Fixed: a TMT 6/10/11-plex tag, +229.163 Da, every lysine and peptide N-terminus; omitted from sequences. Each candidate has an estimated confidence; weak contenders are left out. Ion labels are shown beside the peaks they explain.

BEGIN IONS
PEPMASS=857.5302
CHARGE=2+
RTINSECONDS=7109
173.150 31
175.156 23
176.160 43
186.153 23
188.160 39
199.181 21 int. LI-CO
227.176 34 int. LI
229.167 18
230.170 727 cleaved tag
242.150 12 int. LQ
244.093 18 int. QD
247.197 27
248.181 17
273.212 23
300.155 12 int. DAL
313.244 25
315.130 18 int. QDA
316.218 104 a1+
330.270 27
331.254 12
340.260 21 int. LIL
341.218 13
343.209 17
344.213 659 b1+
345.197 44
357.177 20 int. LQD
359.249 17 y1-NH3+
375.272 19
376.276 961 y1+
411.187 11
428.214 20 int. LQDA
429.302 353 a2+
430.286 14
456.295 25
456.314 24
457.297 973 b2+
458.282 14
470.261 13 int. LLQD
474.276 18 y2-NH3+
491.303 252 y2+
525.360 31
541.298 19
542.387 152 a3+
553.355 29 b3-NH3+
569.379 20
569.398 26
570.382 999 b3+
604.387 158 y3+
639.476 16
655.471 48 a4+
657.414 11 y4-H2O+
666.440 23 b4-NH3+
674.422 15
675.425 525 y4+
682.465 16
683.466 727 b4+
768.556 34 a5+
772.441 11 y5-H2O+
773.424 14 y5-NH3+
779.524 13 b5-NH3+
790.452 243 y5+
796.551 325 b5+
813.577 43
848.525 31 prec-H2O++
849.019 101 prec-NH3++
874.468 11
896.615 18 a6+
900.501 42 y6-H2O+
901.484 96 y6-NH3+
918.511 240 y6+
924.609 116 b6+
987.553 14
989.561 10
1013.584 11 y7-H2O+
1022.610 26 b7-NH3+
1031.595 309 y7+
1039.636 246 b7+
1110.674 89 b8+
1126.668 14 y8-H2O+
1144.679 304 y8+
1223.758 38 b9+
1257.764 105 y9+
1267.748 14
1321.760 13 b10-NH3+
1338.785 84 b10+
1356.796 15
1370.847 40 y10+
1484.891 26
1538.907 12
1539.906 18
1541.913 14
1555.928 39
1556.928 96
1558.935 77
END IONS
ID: NLILLQDALDK, 0.99
Error: +1.0 ppm; Species: Drosophila melanogaster

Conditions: Sample source (organism): Drosophila melanogaster. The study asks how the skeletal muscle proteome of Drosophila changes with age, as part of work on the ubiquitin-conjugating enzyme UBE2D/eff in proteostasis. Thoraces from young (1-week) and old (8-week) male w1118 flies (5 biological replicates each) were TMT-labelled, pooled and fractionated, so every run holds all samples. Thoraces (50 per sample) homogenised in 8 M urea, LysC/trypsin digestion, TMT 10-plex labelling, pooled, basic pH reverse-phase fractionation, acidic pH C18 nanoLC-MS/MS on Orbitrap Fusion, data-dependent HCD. Sample details: run type: fraction series; strain: w1118; material: thorax (skeletal muscle), male; mixed conditions: age 1 week and 8 weeks; fraction: 6. Digestion enzyme: trypsin. Instrument: Orbitrap Fusion (fragmentation by HCD).